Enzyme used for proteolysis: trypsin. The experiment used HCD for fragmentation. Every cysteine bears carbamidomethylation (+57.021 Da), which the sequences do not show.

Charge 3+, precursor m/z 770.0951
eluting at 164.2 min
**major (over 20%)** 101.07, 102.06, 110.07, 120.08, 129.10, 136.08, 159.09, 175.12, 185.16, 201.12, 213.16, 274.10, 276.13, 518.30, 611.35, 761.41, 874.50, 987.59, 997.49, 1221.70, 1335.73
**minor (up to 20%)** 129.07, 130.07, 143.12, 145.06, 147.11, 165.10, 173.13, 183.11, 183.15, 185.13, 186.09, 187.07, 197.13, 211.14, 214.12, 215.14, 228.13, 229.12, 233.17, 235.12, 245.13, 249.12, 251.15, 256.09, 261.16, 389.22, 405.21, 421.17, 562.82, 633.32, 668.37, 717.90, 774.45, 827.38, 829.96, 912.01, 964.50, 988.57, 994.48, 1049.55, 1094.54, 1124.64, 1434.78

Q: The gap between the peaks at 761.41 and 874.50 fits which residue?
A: The distance between the peaks is 113.09, which fits the residue mass of leucine or isoleucine (L/I), 113.08.

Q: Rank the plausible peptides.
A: VLSGEFQIVNPHLLKDLTER
Posterior probability: 0.99

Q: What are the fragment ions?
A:
m/z 120.08: immonium F
m/z 185.16: a2+
m/z 1221.70: y10+
m/z 213.16: b2+
m/z 175.12: y1+
m/z 274.10: int(SGE)
m/z 276.13: int(FQ)
m/z 611.35: y10++
m/z 874.50: y7+
m/z 518.30: y4+
m/z 1335.73: y11+
m/z 110.07: immonium H
m/z 101.07: immonium Q
m/z 201.12: int(LS)
m/z 761.41: y6+
m/z 987.59: y8+
m/z 102.06: immonium E
m/z 235.12: int(PH)
m/z 197.13: int(LT-H2O)
m/z 633.32: b6+
m/z 173.13: int(LS-CO)
m/z 717.90: b13++
m/z 1434.78: b13+
m/z 215.14: int(LT)
m/z 829.96: b15-NH3++
m/z 145.06: int(SG)
m/z 562.82: y9++
m/z 421.17: int(SGEF)
m/z 1124.64: y9+
m/z 214.12: int(VN)
m/z 183.11: int(LS-H2O)
m/z 187.07: int(GE)
m/z 912.01: y15++
m/z 668.37: y11++
m/z 256.09: int(SGE-H2O)
m/z 389.22: int(FQI)
m/z 405.21: y3+
m/z 774.45: b14++
m/z 251.15: int(HL)
m/z 229.12: int(DL)

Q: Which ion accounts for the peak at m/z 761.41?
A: Assignment for m/z 761.41: y6+, i.e. the last 6 residues (KDLTER), charge 1+.

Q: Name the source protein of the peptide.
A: Ribonucleoside-diphosphate reductase large subunit (RRM1, P23921), residues 629 to 648.

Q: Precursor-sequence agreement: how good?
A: The computed m/z is 770.0935; the error is therefore +2.1 ppm.

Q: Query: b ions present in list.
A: b2, b6, b13 and b14.